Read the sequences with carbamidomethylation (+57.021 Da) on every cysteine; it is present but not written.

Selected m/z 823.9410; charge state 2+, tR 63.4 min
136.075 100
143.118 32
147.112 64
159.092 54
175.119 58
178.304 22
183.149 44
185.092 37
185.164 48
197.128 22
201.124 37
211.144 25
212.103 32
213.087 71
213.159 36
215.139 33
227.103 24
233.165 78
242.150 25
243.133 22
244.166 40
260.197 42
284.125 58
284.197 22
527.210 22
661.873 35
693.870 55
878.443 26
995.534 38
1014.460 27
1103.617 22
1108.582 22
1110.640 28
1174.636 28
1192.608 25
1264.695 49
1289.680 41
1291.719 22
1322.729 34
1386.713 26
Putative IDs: unassigned
Neutral mass: 1645.867 Da

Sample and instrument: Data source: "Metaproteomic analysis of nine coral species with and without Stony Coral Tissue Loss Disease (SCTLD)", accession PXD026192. The sample: organism: Meandrina meandrites; material: coral nubbin (tissue with skeleton). Protease for the digest: trypsin. Spectra from Orbitrap Fusion Lumos.